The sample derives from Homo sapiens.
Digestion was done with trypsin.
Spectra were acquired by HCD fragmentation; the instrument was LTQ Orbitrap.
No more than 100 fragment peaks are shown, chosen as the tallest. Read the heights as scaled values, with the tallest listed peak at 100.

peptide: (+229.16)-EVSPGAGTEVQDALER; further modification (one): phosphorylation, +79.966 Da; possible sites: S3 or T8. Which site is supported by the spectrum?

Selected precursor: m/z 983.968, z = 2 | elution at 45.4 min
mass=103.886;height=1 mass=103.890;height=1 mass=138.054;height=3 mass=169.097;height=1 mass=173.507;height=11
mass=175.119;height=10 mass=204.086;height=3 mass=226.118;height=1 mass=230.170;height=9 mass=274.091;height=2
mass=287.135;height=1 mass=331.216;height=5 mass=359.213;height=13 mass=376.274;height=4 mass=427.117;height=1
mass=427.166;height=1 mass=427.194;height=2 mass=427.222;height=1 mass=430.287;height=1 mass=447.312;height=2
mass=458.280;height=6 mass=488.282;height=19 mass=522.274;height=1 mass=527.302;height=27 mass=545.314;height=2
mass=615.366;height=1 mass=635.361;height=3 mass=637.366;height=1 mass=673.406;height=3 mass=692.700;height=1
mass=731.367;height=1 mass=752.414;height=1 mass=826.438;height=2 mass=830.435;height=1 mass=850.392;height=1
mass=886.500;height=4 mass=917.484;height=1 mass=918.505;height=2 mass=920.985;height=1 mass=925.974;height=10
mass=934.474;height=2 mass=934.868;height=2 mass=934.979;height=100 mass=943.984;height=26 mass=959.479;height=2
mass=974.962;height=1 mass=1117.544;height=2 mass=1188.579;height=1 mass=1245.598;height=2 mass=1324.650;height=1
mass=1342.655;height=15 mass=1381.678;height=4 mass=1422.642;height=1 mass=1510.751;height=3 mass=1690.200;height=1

Site: S3. Peptide: (+229.16)-EVS(+79.97)PGAGTEVQDALER. For y10 at 1117.544, y12 at 1245.598 and y13 at 1342.655, S3 gives a match and placement on T8 gives none.

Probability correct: 99%
Identified fragments: 175.119 -> y1; 226.118 -> int PGA; 230.170 -> intact tag; 287.135 -> y2-NH3; 331.216 -> a1; 359.213 -> b1; 430.287 -> a2; 458.280 -> b2; 488.282 -> y4; 527.302 -> b3-H3PO4; 731.367 -> y6; 752.414 -> b6-H3PO4; 830.435 -> y7; 850.392 -> b6; 934.979 -> p-H3PO4^2+; 959.479 -> y8; 974.962 -> p-H2O^2+; 1117.544 -> y10; 1188.579 -> y11; 1245.598 -> y12; 1324.650 -> y13-H2O; 1342.655 -> y13; 1381.678 -> b12-H3PO4; 1510.751 -> y15-H3PO4